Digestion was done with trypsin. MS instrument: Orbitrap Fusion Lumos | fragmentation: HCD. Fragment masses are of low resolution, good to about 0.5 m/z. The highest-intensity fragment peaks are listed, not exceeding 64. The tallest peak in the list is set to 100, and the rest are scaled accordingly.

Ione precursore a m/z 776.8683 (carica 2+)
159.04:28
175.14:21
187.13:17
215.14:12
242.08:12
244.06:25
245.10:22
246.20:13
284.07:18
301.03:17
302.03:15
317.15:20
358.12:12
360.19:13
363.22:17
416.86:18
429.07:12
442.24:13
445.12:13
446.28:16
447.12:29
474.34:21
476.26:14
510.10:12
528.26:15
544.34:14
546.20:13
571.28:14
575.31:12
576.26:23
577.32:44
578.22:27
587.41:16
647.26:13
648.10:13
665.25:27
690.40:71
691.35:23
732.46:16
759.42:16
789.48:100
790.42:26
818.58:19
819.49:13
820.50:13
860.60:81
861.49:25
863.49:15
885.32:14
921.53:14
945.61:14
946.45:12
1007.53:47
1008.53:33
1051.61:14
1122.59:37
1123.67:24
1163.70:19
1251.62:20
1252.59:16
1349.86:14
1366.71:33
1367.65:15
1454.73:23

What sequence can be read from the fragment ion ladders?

The precursor ion (m/z 776.8683, charge 2+) has a neutral mass of 1551.722 Da.

y ladder as read from the C-terminus, with water plus a proton (19.018) as the base:
y1 175.14: +156.12 = R
y2 246.20: +71.06 = A
y3 317.15: +70.95 = A
y4 446.28: +129.13 = E
y5 577.32: +131.04 = M
y6 690.40: +113.08 = L/I
y7 789.48: +99.08 = V
y8 860.60: +71.12 = A
y9 1007.53: +146.93 = F
y10 1122.59: +115.06 = D
y11 1251.62: +129.03 = E
y12 1366.71: +115.09 = D
Mass difference, last y ion to MH+: 186.02 = perhaps W, or A + D, or E + G, or S + V (order unknown)

We read the b series from the N-terminus, starting from a proton (1.007):
b ion 187.13: +186.12 = perhaps W, or A + D, or E + G, or S + V (order unknown)
b ion 546.20: +359.07 = a stretch of undetermined residues
b ion 863.49: +317.29 = perhaps M + W (order unknown)

What the steps support is (186.12 Da)DEDFAVLMEAAR; they leave the rest open. Any L could be I.

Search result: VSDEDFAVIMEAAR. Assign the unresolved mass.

VS accounts for the 186.12 gap (calc. 186.100).
Whole peptide: calculated 1551.724 Da, measured 1551.722.

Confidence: 99%
Ions assigned:
  175.14 y1+
  187.13 b2+
  246.20 y2+
  284.07 b3-H2O+
  317.15 y3+
  446.28 y4+
  528.26 b5-H2O+
  546.20 b5+
  577.32 y5+
  665.25 a6+
  690.40 y6+
  691.35 y6+ M+1
  789.48 y7+
  790.42 y7+ M+1
  860.60 y8+
  861.49 y8+ M+1
  863.49 b8+
  1007.53 y9+
  1008.53 y9+ M+1
  1122.59 y10+
  1123.67 y10+ M+1
  1251.62 y11+
  1252.59 y11+ M+1
  1366.71 y12+
  1367.65 y12+ M+1